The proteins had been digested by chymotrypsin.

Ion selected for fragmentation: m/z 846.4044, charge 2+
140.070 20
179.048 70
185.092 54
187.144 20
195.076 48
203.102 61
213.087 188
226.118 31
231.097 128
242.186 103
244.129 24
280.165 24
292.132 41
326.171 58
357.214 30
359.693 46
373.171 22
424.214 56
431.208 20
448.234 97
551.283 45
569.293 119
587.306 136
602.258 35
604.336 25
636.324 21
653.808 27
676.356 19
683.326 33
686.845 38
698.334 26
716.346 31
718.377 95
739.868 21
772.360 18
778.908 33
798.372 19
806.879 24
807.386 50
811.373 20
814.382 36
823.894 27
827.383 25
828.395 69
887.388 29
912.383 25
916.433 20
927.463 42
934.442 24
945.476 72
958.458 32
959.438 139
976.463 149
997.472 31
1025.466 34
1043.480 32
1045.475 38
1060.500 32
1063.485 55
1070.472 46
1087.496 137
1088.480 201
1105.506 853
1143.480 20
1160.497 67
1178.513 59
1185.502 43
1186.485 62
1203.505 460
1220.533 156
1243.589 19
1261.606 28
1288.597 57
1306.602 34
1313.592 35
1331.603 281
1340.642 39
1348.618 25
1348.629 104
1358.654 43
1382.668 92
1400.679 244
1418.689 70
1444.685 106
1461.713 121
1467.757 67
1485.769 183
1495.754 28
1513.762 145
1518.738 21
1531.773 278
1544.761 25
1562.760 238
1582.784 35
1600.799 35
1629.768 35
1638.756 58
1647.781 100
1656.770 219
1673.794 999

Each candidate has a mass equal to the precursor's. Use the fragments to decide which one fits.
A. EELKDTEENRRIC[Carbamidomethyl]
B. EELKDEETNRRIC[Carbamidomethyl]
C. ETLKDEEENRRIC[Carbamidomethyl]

ETLKDEEENRRIC[Carbamidomethyl], option C. Matching the b and y ions to the spectrum gives 12 for A, 9 for B and 18 for C.

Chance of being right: 99%
Assignments:
- 179.048: y1
- 292.132: y2
- 448.234: y3
- 604.336: y4
- 718.377: y5
- 424.214: y6^2+
- 976.463: y7
- 1105.506: y8
- 1220.533: y9
- 1348.629: y10
- 1461.713: y11
- 1562.760: y12
- 231.097: b2
- 587.306: b5
- 716.346: b6
- 1088.480: b9
- 1400.679: b11
- 1513.762: b12
- 431.208: y3-NH3
- 958.458: y7-H2O
- 959.438: y7-NH3
- 1087.496: y8-H2O
- 1203.505: y9-NH3
- 602.258: y9-NH3^2+
- 1331.603: y10-NH3
- 1444.685: y11-NH3
- 1544.761: y12-H2O
- 213.087: b2-H2O
- 326.171: b3-H2O
- 569.293: b5-H2O
- 698.334: b6-H2O
- 827.383: b7-H2O
- 1070.472: b9-H2O
- 1382.668: b11-H2O
- 1495.754: b12-H2O
- 203.102: a2
- 1485.769: a12
- 242.186: internal LK
- 244.129: internal KD
- 357.214: internal LKD
- 373.171: internal KDE